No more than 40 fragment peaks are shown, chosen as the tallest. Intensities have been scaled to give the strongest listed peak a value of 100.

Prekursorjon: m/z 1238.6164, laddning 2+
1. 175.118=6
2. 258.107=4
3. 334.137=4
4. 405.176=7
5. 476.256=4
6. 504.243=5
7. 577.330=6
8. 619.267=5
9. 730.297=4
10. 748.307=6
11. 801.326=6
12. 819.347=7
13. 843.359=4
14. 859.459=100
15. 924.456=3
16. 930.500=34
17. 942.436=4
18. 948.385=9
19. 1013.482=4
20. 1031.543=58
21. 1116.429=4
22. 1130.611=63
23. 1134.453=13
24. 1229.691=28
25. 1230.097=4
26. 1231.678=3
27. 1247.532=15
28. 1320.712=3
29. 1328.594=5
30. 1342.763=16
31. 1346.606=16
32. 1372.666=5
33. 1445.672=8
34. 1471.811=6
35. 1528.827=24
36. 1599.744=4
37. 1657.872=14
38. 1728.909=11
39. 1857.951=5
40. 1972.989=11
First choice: FGEAVDEAEGELVVTAPGGASTTLR 0.99
Formula: C106H170N28O40
Monoisotopic mass: 2475.2129 Da
Mass error: +2.2 ppm
Share of listed intensity explained: 92%
Backbone bonds with an ion: 16 of 24
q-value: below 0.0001
Measured neutral mass: 2475.218 Da
Peak identities: 175.118 y1+, 577.330 y5+, 859.459 y9+, 930.500 y10+, 1031.543 y11+, 1130.611 y12+, 1229.691 y13+, 1342.763 y14+, 1471.811 y15+, 1528.827 y16+, 1657.872 y17+, 1728.909 y18+, 1857.951 y19+, 1972.989 y20+, 334.137 b3+, 405.176 b4+, 504.243 b5+, 619.267 b6+, 748.307 b7+, 819.347 b8+, 948.385 b9+, 1134.453 b11+, 1247.532 b12+, 1346.606 b13+, 1445.672 b14+, 730.297 b7-H2O+, 1328.594 b13-H2O+, 1599.744 b16-H2O+, 1230.097 precursor-NH3++, 258.107 GEA internal

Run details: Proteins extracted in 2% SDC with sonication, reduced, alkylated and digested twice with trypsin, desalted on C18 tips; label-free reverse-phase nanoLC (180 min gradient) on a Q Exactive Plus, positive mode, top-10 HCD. Recorded for this sample: organism: Synechococcus; treatment: cyanophage infection. The enzyme used for digestion was trypsin. Which fragmentation method? HCD.